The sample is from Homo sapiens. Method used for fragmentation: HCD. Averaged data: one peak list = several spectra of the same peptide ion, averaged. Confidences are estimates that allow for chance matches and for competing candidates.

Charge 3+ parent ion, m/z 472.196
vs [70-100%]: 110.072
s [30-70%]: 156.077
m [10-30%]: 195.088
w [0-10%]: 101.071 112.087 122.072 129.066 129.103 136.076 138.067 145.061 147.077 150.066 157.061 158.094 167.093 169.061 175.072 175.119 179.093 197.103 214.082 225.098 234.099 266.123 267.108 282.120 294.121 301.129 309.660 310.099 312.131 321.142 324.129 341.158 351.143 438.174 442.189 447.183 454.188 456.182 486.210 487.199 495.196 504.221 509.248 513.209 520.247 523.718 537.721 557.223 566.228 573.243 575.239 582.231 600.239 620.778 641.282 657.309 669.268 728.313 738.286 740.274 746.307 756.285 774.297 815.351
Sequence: HGSSSGSSSHYGQH
Certainty: very strong, 99%
Formula: C56H79N21O23
Monoisotopic mass: 1413.5658 Da
Matched intensity: 86%
Cleavages seen: 12 of 13
Protein's organism: Homo sapiens
Order not shown by the fragments: H1-G2
Peaks accounted for: 110.072 Imm-H; 156.077 y1; 195.088 b2; 504.221 y4; 341.158 y3; 167.093 a2; 136.076 Imm-Y; 456.182 b5; 774.297 b9; 756.285 b9-H2O; 321.142 y5²⁺; 641.282 y5; 225.098 int. SH; 728.313 y6; 513.209 b6; 447.183 b10-H2O²⁺; 600.239 b7; 147.077 int. SS-CO; 267.108 y2-NH3; 145.061 int. GS; 282.120 b3; 669.268 b8-H2O; 566.228 b12²⁺; 301.129 int. HY; 582.231 b7-H2O; 495.196 b6-H2O; 486.210 y4-H2O; 351.143 b4-H2O; 523.718 y10²⁺; 175.072 int. SS; 138.067 y1-H2O; 157.061 int. SS-H2O; 557.223 b12-H2O²⁺; 746.307 a9; 487.199 y4-NH3; 101.071 Imm-Q; 197.103 int. SH-CO; 815.351 y7; 294.121 int. SSH-H2O; 438.174 b5-H2O; 266.123 y2-H2O; 537.721 b11²⁺; 324.129 y3-NH3; 312.131 int. SSH